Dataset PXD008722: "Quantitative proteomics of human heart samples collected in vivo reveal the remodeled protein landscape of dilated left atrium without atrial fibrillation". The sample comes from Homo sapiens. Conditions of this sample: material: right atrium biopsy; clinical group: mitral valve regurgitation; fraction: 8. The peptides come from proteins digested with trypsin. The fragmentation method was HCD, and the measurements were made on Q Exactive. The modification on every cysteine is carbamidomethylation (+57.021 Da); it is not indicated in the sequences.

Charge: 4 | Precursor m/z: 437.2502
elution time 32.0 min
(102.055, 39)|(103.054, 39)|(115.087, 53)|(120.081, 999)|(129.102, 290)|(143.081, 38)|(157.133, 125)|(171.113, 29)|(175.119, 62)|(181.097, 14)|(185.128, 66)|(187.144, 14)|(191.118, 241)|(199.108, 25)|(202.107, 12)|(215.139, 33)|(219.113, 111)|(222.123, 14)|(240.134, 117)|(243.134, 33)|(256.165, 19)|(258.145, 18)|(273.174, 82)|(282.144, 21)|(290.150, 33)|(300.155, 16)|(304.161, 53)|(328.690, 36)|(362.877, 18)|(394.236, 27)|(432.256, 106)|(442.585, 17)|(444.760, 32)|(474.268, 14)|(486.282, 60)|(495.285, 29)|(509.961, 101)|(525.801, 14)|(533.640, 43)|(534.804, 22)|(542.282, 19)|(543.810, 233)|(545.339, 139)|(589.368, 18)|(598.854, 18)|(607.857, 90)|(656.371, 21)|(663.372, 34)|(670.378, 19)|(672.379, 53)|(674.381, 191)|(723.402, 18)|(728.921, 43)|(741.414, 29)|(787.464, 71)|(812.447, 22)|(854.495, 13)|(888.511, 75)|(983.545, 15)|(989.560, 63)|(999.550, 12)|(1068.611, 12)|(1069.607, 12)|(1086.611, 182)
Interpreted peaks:
| m/z | ion |
|---|---|
| 175.119 | y1 |
| 304.161 | y2 |
| 432.256 | y3 |
| 545.339 | y4 |
| 273.174 | y4^2+ |
| 674.381 | y5 |
| 787.464 | y6 |
| 394.236 | y6^2+ |
| 888.511 | y7 |
| 444.760 | y7^2+ |
| 989.560 | y8 |
| 495.285 | y8^2+ |
| 1086.611 | y9 |
| 543.810 | y9^2+ |
| 362.877 | y9^3+ |
| 607.857 | y10^2+ |
| 672.379 | y11^2+ |
| 728.921 | y12^2+ |
| 486.282 | y12^3+ |
| 509.961 | y13^3+ |
| 533.640 | y14^3+ |
| 219.113 | b2 |
| 290.150 | b3 |
| 656.371 | y5-18 |
| 328.690 | y5-18^2+ |
| 1068.611 | y9-18 |
| 534.804 | y9-18^2+ |
| 598.854 | y10-18^2+ |
| 663.372 | y11-18^2+ |
| 191.118 | a2 |
| 115.087 | AA-28 internal |
| 143.081 | AA internal |
| 157.133 | AL-28 internal |
| 171.113 | PT-28 internal |
| 181.097 | PT-18 internal |
| 185.128 | AL internal |
| 187.144 | TL-28 internal |
| 199.108 | PT internal |
| 215.139 | TL internal |
| 240.134 | EK-18 internal |
| 243.134 | LE internal |
| 256.165 | AAL internal |
| 258.145 | EK internal |
| 282.144 | PTT-18 internal |
| 300.155 | PTT internal |
| 542.282 | PTTLE internal |
| 102.055 | Imm-E |
| 120.081 | Imm-F |
| 1069.607 | y9-18 isotope |
Assignment: FAALEKPTTLELKER
Conf.: 99%
Mods: none; Explained intensity: 88%; Bond coverage: 14 of 14; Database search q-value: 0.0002; Organism: Homo sapiens